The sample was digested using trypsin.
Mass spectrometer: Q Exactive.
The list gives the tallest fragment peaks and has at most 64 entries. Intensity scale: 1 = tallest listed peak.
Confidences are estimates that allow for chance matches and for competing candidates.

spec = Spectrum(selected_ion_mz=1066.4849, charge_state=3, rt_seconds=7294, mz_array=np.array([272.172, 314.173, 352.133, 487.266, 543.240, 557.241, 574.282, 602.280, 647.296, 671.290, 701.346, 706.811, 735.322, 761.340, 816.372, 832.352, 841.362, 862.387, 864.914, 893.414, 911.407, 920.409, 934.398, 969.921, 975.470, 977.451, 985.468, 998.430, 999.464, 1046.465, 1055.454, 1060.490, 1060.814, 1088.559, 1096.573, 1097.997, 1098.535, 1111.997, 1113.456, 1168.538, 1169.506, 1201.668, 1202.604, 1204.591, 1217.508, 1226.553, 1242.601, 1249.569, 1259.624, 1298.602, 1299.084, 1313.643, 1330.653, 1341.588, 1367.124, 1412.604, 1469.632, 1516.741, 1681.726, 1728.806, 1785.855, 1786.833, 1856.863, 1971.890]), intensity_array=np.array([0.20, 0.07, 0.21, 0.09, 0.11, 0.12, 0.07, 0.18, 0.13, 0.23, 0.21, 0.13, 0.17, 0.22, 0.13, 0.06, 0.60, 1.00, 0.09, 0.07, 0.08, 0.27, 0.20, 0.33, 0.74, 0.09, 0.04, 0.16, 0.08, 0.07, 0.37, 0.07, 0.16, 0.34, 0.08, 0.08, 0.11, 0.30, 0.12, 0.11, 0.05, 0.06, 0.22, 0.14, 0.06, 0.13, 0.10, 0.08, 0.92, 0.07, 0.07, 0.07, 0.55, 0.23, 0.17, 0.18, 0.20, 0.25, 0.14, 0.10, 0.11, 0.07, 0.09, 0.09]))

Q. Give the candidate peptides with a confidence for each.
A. MGYLHVDC[Carbamidomethyl]HLDAGPDWAGNLITNC[Carbamidomethyl]SGAPR, confident, 99%

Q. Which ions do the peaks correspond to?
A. y8+ (862.387), y12+ (1259.624), y9+ (975.470), b15++ (841.362), y13+ (1330.653), b19++ (1055.454), y10+ (1088.559), b17++ (969.921), b20++ (1111.997), y14+ (1516.741), b11++ (671.290), b11+ (1341.588), y11+ (1202.604), y7+ (761.340), b3+ (352.133), b6+ (701.346), b13+ (1469.632), b16++ (934.398), y2+ (272.172), b12+ (1412.604), b5+ (602.280), y25++ (1367.124), b13++ (735.322), b18++ (998.430), prec-NH3+++ (1060.814), b15+ (1681.726), b12++ (706.811), y6+ (647.296), b7+ (816.372), b10+ (1226.553), b9+ (1113.456), b9++ (557.241), y17+ (1785.855), b21++ (1168.538), y16+ (1728.806), y12-NH3+ (1242.601), y16++ (864.914), y5+ (487.266), y19-H2O++ (977.451), y19+ (1971.890), y18+ (1856.863), y24++ (1298.602), a5+ (574.282), y13-NH3+ (1313.643), y17++ (893.414), prec-H2O+++ (1060.490), b15-H2O++ (832.352)